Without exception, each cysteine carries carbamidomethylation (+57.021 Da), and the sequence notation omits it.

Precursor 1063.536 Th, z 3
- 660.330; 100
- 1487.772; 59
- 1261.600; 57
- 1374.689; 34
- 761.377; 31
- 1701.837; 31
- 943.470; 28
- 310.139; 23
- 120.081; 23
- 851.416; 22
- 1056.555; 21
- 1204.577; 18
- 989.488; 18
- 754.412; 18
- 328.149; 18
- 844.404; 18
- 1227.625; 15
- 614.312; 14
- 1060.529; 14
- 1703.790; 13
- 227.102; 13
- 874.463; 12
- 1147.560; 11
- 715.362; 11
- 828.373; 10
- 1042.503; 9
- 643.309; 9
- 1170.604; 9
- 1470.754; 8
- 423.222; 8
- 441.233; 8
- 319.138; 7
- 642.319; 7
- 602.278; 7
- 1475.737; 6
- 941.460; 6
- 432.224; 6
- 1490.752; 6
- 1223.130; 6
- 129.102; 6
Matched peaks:
mz,ion
660.330,y6
761.377,y7 +T
874.463,y8 +L
989.488,y9 +D
1060.529,y10 +A
1147.560,y11 +S
1204.577,y12 +G
1261.600,y13 +G
1475.737,y15 +TL
1701.837,y17 +PE
851.416,y17++
602.278,b6
715.362,b7 +L
844.404,b8 +E
943.470,b9 +V
1056.555,b10 +I
1170.604,b11 +N
1227.625,b12 +G
614.312,b12++
1374.689,b13 +F
1487.772,b14 +L
129.102,y1-H2O
642.319,y6-H2O
643.309,y6-NH3
1470.754,b14-NH3
227.102,int. PE
310.139,int. PET-H2O
319.138,int. NGF
328.149,int. PET
432.224,int. INGF
441.233,int. LPET
120.081,immonium F
Best match: KASEDALEVINGFLPETLGGSADLTPSNNTK
Confidence in the match: firm, 99%
Share of listed intensity explained: 90% | Order taken from the database: K1-A6, P15-E16, T17-L18, P26-K31

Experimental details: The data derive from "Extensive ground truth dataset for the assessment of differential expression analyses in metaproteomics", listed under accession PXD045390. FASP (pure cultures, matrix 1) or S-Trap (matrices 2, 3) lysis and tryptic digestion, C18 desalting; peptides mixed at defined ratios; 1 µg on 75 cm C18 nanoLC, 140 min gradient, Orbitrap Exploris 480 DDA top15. Proteins were digested with trypsin. Run on Orbitrap Exploris 480, fragmented with HCD.